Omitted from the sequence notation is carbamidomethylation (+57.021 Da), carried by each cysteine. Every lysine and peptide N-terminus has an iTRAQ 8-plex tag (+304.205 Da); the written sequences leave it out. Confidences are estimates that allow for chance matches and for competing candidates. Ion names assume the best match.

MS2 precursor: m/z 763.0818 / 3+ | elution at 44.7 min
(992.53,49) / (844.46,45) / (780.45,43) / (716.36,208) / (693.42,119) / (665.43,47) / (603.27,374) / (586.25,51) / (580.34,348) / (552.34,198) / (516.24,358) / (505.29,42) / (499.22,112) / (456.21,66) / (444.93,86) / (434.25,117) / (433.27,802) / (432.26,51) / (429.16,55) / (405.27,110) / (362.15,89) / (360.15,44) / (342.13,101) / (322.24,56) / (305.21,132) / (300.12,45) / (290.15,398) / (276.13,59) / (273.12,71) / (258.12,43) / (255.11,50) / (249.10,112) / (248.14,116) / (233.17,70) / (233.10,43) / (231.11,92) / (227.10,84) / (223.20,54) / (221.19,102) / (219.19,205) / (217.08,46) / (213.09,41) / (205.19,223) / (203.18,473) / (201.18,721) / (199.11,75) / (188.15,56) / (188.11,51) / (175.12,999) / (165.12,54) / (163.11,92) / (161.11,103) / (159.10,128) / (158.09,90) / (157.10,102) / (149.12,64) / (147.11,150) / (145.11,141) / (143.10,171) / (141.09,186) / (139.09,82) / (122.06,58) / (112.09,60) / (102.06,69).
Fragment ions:
102.06	immonium E
112.09	immonium R-NH3
158.09	y1-NH3
175.12	y1
199.11	int(PE-CO)
217.08	int(SE)
227.10	int(PE)
273.12	y2-NH3
290.15	y2
305.21	tag ion
342.13	int(PED)
405.27	a1
429.16	int(SPED)
433.27	b1
499.22	y4-NH3
516.24	y4
552.34	a2
580.34	b2
586.25	y5-NH3
603.27	y5
665.43	a3
693.42	b3
716.36	y6
780.45	b4
992.53	b6-H2O
ID: QFLSETEKLSPEDR - 0.99
Mods: only the fixed ones; Mass error: -3.6 ppm; Bond coverage: 9 of 13; From protein: Ubiquitin carboxyl-terminal hydrolase isozyme L1 (Uchl1, Q00981); Neutral mass: 2286.224 Da

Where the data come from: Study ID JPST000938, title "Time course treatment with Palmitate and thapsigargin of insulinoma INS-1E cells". In terms of species, the sample is from Rattus rattus. Experimental condition: material: INS-1E insulinoma cells; strain: INS-1E. Digestion protease: trypsin. Which instrument and fragmentation? LTQ Orbitrap Velos and HCD.